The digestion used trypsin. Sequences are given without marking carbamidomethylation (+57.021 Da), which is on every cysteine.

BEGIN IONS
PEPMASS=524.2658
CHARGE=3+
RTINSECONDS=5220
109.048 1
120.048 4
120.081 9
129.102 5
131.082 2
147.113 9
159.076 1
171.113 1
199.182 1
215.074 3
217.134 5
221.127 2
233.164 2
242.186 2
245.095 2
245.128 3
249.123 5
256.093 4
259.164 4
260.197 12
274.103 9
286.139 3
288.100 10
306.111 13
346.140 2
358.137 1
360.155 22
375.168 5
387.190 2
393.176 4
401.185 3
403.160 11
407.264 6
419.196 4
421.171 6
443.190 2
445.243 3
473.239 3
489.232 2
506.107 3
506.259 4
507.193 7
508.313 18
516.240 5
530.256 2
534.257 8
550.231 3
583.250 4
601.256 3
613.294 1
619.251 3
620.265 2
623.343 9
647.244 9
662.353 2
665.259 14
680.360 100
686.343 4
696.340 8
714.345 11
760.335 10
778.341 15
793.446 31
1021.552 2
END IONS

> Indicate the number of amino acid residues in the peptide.
A total of 14 residues.

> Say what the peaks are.
y1 147.113, y2 260.197, y3 407.264, y4 508.313, y5 623.343, y6 680.360, y7 793.446, y9 1021.552, b2 159.076, b3 306.111, b4 403.160, b5 550.231, b6 665.259, b7 778.341, y1-H2O 129.102, y2-H2O 242.186, y6-H2O 662.353, b3-H2O 288.100, b6-CH4SO 601.256, b6-H2O 647.244, b7-CH4SO 714.345, b7-H2O 760.335, a2 131.082, a4 375.168, internal LG 171.113, internal PF-CO 217.134, internal TF-CO 221.127, internal M[Oxidation]P 245.095, internal PF 245.128, internal TF 249.123, internal GDT-H2O 256.093, internal GDT 274.103, internal LGD 286.139, internal TM[Oxidation]P 346.140, internal PFD 360.155, internal GDTF 421.171, internal PFDI 473.239, internal M[Oxidation]PFD 507.193, Imm-F 120.081

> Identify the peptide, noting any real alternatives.
GTM[Oxidation]PFDILGDTFLK
Conf.: 0.99

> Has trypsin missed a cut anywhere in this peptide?
Missed sites: 0.